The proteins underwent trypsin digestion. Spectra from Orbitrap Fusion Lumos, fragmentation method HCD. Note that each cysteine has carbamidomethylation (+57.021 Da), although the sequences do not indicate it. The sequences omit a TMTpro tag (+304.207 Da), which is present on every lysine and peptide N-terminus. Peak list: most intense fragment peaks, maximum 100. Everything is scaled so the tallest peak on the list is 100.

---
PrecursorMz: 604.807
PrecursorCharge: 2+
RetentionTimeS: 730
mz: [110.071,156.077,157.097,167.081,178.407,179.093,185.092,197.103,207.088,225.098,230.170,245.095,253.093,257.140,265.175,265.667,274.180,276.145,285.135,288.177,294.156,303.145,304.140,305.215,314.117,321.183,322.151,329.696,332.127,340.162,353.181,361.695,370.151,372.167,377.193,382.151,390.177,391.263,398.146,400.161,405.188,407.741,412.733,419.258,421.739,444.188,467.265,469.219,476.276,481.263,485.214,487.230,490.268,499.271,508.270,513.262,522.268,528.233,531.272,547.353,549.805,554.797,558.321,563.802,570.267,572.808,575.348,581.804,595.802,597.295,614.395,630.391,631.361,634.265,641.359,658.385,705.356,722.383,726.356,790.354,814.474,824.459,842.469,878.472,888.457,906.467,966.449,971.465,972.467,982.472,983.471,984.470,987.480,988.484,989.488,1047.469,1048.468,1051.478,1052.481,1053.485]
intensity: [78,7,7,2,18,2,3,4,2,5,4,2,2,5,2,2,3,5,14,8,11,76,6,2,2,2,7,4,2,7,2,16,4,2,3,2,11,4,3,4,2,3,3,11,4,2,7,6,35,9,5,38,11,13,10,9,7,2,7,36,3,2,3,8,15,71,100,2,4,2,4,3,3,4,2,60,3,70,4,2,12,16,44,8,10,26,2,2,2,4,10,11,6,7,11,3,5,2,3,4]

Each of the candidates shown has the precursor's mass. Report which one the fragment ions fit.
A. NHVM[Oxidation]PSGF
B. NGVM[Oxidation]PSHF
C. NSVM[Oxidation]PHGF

The peptide is NGVM[Oxidation]PSHF (B).

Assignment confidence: secure
Peak annotations:
  110.071 imm. H
  157.097 internal GV
  167.081 internal PS-H2O
  185.092 internal PS
  197.103 internal SH-CO
  207.088 internal SH-H2O
  225.098 internal SH
  245.095 internal M[Oxidation]P
  285.135 y2-H2O
  303.145 y2
  304.140 internal PSH-H2O
  305.215 intact tag
  314.117 internal M[Oxidation]PS-H2O
  322.151 internal PSH
  332.127 internal M[Oxidation]PS
  372.167 y3-H2O
  390.177 y3
  391.263 a1
  419.258 b1
  469.219 y4-H2O
  476.276 b2
  487.230 y4
  513.262 b7-H2O^2
  522.268 b7^2
  547.353 a3
  558.321 b3-NH3
  570.267 y5-CH4SO
  572.808 precursor-CH4SO^2
  575.348 b3
  595.802 precursor-H2O^2
  634.265 y5
  658.385 b4-CH4SO
  705.356 b4-NH3
  722.383 b4
  726.356 y7-CH4SO
  790.354 y7
  842.469 b6-CH4SO
  878.472 a6
  888.457 b6-H2O
  906.467 b6